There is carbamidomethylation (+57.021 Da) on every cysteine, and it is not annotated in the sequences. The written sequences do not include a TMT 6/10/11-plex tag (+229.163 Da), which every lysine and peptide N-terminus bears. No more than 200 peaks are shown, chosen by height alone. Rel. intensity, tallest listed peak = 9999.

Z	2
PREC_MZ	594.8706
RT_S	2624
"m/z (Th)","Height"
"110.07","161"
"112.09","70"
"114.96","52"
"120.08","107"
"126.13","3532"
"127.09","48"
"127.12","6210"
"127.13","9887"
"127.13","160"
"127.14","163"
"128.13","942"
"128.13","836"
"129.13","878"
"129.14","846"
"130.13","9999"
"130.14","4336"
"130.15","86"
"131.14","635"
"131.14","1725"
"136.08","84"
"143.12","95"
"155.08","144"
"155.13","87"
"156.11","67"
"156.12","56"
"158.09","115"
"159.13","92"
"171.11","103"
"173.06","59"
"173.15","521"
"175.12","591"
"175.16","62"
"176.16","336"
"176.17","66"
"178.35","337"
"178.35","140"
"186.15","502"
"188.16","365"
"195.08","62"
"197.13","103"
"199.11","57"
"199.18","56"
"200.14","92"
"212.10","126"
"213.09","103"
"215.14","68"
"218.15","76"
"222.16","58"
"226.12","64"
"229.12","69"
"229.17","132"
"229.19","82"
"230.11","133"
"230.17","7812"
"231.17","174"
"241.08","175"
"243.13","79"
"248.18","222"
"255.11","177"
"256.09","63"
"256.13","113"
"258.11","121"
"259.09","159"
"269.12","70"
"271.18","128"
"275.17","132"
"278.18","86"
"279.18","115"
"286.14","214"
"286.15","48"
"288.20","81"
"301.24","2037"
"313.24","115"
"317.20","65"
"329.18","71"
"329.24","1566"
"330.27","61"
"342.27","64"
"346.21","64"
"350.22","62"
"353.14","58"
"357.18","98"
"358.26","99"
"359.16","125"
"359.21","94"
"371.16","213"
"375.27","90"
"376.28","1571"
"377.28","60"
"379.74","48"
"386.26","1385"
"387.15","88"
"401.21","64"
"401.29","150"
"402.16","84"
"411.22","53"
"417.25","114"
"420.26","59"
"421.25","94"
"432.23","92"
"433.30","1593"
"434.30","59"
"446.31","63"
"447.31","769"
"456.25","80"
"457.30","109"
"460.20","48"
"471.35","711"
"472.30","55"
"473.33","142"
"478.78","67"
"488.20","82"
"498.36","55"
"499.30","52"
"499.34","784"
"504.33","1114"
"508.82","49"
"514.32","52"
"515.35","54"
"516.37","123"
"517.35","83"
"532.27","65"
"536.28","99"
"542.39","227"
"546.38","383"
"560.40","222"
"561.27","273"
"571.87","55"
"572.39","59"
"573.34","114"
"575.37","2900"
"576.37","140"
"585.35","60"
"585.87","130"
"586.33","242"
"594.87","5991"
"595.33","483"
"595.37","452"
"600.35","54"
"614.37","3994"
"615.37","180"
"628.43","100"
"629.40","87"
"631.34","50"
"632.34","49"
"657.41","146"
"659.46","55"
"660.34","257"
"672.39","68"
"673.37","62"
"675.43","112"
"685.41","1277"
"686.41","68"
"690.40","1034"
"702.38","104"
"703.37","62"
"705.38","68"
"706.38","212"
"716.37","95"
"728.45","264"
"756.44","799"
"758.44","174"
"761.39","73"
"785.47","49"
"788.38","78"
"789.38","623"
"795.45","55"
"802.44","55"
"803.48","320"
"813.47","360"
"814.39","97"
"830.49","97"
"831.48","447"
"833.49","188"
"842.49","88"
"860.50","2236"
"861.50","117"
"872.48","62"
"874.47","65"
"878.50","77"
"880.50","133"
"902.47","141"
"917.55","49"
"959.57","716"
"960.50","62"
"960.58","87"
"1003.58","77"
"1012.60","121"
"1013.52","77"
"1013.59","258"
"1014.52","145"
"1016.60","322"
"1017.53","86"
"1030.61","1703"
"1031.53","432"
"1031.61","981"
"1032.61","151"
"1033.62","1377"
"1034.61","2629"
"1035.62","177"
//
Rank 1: VGLDAAGK 99%
Modifications: only the fixed ones | Chemical formula: C47[13C]8H95N11[15N]2O15 | Calculated monoisotopic mass: 1187.7280 Da | Cleavages seen: 7 of 7 | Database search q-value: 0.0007 | Residues whose order the peaks leave open: none
Ion assignments: {"130.13": "tag reporter", "127.13": "tag reporter", "230.17": "tag ion", "127.12": "tag reporter", "594.87": "precursor^2", "130.14": "tag reporter", "614.37": "b4", "126.13": "tag reporter", "575.37": "y4", "860.50": "y7", "301.24": "a1", "131.14": "tag reporter", "433.30": "y2", "376.28": "y1", "329.24": "b1", "386.26": "b2", "685.41": "b5", "504.33": "y3", "690.40": "y5", "128.13": "tag reporter", "129.13": "tag reporter", "129.14": "tag reporter", "128.13": "tag reporter", "756.44": "b6", "499.34": "b3", "471.35": "a3", "131.14": "tag reporter", "595.37": "precursor^2 M+1", "813.47": "b7", "803.48": "y6", "728.45": "a6", "286.14": "int(GLD)", "615.37": "b4 M+1", "231.17": "tag ion M+1", "127.14": "tag reporter", "127.13": "tag reporter", "657.41": "a5", "576.37": "y4 M+1", "585.87": "precursor-H2O^2", "258.11": "int(DAA)", "861.50": "y7 M+1", "171.11": "int(GL)", "358.26": "a2", "357.18": "int(GLDA)", "143.12": "int(GL-CO)", "842.49": "y7-H2O", "130.15": "tag reporter", "229.12": "int(LD)", "672.39": "y5-H2O", "686.41": "b5 M+1", "673.37": "y5-NH3", "377.28": "y1 M+1", "434.30": "y2 M+1", "795.45": "b7-H2O", "785.47": "y6-H2O"}

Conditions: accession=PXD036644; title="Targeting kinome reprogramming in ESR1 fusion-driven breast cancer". Organisms in this study: Homo sapiens and Mus musculus. Experimental condition: material: patient-derived xenograft tumor; clinical group: ER-positive breast cancer; fraction: 05. The protease here was trypsin. MS instrument: LTQ Orbitrap | fragmentation: HCD.